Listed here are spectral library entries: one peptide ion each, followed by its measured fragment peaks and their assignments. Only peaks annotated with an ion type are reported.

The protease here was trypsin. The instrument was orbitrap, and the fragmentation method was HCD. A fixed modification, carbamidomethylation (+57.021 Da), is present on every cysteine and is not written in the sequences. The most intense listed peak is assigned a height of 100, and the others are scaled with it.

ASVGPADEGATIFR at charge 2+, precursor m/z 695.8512
159.076 (29) "b2"
226.120 (39) "int(GPA)"
538.773 (86) "y10^2+"
664.375 (49) "y6"
687.328 (26) "precursor-NH3^2+"
793.419 (39) "y7"
908.444 (71) "y8"
979.475 (36) "y9"
1076.539 (61) "y10"
1133.566 (100) "y11"
ID confidence: near certain

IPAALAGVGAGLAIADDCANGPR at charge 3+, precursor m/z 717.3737
143.117 (8) "int(GL-CO)"
157.133 (24) "int(AL-CO)"
169.097 (5) "int(PA)"
171.112 (5) "int(GL)"
185.128 (17) "int(AL)"
186.087 (6) "int(AN)"
187.071 (7) "int(AD)"
211.144 (3) "b2"
240.134 (12) "int(PAA)"
242.149 (6) "int(LAG)"
272.172 (9) "y2"
276.063 (3) "int(DC)"
325.221 (5) "a4"
329.192 (22) "y3"
353.218 (11) "b4"
424.254 (12) "int(PAALA)"
443.234 (12) "y4"
466.301 (6) "b5"
481.276 (7) "int(PAALAG)"
514.271 (11) "y5"
537.338 (7) "b6"
566.364 (22) "a7"
594.361 (11) "b7"
674.300 (25) "y6"
693.426 (13) "b8"
750.452 (14) "b9"
789.327 (29) "y7"
821.484 (9) "b10"
860.490 (3) "b11-H2O"
878.506 (72) "b11"
904.355 (66) "y8"
958.362 (8) "y9-NH3"
975.391 (100) "y9"
991.597 (13) "b12"
1062.627 (19) "b13"
1088.478 (32) "y10"
1159.503 (15) "y11"
ID confidence: very likely

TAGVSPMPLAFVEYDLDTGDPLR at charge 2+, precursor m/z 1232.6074
104.053 (14) "imm(M)"
129.102 (12) "int(GV-CO)"
145.097 (5) "a2"
157.097 (7) "int(GV)"
173.092 (16) "b2"
175.118 (11) "y1"
183.149 (14) "int(PL-CO)"
185.092 (5) "int(SP)"
201.105 (6) "int(PM-CO)"
211.143 (15) "int(PL)"
212.101 (3) "b3-H2O"
226.118 (4) "int(GVS-H2O)"
228.134 (3) "int(AGV)"
229.100 (9) "int(PM)"
230.113 (35) "b3"
244.129 (14) "int(GVS)"
282.181 (19) "int(PLA)"
301.187 (20) "a4"
316.133 (3) "int(SPM)"
329.180 (8) "b4"
385.255 (100) "y3"
398.201 (9) "b5-H2O"
416.211 (13) "b5"
439.237 (4) "int(PMPL)"
513.263 (4) "b6"
644.303 (5) "b7"
658.350 (39) "y6"
773.371 (5) "y7"
886.453 (18) "y8"
910.953 (9) "y16^2+"
1001.472 (14) "y9"
1164.533 (15) "y10"
1293.593 (26) "y11"
1392.660 (29) "y12"
1539.733 (33) "y13"
1610.779 (22) "y14"
1820.906 (56) "y16"
2049.003 (25) "y18"
2049.992 (36) "y18 isotope"
ID confidence: near certain

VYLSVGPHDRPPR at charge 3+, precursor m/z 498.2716
136.076 (100) "imm(Y)"
175.119 (9) "y1"
235.144 (28) "a2"
263.138 (12) "b2"
466.246 (11) "y8^2+"
515.782 (10) "y9^2+"
559.296 (31) "y10^2+"
607.331 (6) "y11-NH3^2+"
615.838 (58) "y11^2+"
697.369 (20) "y12^2+"
ID confidence: near certain